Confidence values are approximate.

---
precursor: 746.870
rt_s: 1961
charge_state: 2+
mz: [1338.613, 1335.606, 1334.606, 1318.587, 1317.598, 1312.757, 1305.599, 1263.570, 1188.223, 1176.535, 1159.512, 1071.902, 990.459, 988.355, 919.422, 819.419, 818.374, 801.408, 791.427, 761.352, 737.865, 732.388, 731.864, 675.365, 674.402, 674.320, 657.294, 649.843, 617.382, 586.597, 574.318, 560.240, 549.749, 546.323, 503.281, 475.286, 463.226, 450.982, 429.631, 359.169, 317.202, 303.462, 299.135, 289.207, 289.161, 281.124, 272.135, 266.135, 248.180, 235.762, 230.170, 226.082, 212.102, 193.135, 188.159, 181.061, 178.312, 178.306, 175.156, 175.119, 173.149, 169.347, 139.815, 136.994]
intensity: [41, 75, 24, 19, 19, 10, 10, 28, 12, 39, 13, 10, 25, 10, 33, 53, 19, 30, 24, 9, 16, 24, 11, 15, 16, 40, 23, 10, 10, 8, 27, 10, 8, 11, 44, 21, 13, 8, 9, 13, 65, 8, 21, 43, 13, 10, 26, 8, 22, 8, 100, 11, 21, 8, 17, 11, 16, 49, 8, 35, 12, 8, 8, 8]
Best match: (tmt)-SWATGSPNSSNR
Match confidence: confident
Mods: a TMT 6/10/11-plex tag on the N-terminus | Formula: C59[13C]4H98N19[15N]O22 | Monoisotopic mass: 1491.7269 Da | Explained intensity: 61% | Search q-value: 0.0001 | From protein: Lithostathine-1 (Reg1, P43137) | Protein's organism: Mus musculus | Neutral mass: 1491.725 Da | Order not shown by the fragments: P7-N8
Fragment ions: 175.119 (y1) | 289.161 (y2) | 463.226 (y4) | 674.320 (y6) | 761.352 (y7) | 818.374 (y8) | 919.422 (y9) | 990.459 (y10) | 1176.535 (y11) | 317.202 (b1) | 503.281 (b2) | 574.318 (b3) | 675.365 (b4) | 732.388 (b5) | 819.419 (b6) | 272.135 (y2-NH3) | 359.169 (y3-NH3) | 560.240 (y5-NH3) | 657.294 (y6-NH3) | 1159.512 (y11-NH3) | 801.408 (b6-H2O) | 289.207 (a1) | 475.286 (a2) | 546.323 (a3) | 791.427 (a6) | 737.865 (parent-H2O^2+) | 212.102 (PN internal) | 281.124 (SPN-H2O internal) | 299.135 (SPN internal) | 230.170 (intact tag)

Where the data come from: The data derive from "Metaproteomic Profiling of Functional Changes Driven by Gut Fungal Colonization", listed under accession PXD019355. The sample analysed here came from Mus musculus. Sample details: material: jejunal tissue. enzyme=trypsin. Recorded with HCD fragmentation (instrument: Orbitrap Fusion Lumos).